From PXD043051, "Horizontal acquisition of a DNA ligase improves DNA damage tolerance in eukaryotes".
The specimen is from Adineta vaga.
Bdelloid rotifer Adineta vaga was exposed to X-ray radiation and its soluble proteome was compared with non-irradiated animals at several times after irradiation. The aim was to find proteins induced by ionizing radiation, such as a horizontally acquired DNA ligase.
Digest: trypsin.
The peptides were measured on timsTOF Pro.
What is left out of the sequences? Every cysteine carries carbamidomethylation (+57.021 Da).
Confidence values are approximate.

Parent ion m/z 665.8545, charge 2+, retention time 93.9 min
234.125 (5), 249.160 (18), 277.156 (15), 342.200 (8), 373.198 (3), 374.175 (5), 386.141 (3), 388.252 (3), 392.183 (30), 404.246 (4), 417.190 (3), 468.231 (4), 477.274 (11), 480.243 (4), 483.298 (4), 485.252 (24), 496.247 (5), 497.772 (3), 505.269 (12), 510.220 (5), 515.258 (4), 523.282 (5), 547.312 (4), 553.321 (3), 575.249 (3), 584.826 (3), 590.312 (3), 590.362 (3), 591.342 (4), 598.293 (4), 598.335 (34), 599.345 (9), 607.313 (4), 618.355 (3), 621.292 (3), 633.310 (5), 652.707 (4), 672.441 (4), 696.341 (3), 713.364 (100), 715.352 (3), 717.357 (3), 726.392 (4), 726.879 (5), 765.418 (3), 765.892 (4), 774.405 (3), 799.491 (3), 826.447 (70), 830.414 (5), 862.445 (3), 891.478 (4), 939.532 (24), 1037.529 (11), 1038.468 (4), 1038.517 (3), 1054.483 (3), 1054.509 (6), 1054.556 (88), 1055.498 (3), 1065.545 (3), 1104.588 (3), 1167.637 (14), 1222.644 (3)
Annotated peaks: 485.252 y3, 598.335 y4, 713.364 y5, 826.447 y6, 939.532 y7, 1054.556 y8, 1167.637 y9, 277.156 b2, 392.183 b3, 505.269 b4, 618.355 b5, 468.231 y3-NH3, 696.341 y5-NH3, 1037.529 y8-NH3, 374.175 b3-H2O, 249.160 a2, 477.274 a4, 342.200 int LDL
Rank 1: YLDLLDIYFR
Posterior probability: 0.99
Modified residues: none | Theoretical neutral mass: 1329.6969 Da | Explained intensity: 73% | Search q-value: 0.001 | Peptide ends: one end was not made by the enzyme | Residues the ladder does not order: Y8-R10